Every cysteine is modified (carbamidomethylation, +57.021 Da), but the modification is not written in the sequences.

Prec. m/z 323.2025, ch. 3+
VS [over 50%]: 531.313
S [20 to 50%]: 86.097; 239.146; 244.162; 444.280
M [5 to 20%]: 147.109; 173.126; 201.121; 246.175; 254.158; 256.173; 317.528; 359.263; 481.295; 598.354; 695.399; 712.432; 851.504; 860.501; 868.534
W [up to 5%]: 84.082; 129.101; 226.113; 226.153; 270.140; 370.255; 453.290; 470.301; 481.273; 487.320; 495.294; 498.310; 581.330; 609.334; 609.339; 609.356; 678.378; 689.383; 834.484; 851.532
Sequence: VRPQQLVK (probable)
Mods: none
Calculated monoisotopic mass: 966.5974 Da
Precursor mass error: -12.1 ppm
Matched intensity: 52%
Bonds covered: 6 of 7
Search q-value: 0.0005
Taxon: Bos taurus
Precursor neutral mass: 966.586 Da
Order not fixed by the main ion series: P3-Q4
Fragment annotation:
84.082 imm. K-NH3
86.097 imm. L/I
129.101 y1-H2O
147.109 y1
239.146 b2-NH3
244.162 y4²⁺
246.175 y2
254.158 RP internal
256.173 b2
317.528 p-NH3³⁺
359.263 y3
453.290 a4
470.301 y4-NH3
481.295 b4
487.320 y4
598.354 y5-NH3
609.339 b5
695.399 y6-NH3
712.432 y6
851.504 y7-NH3
868.534 y7

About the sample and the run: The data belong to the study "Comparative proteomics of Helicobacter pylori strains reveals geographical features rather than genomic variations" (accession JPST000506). The sample: organism: Helicobacter pylori. Proteolysis was carried out with trypsin.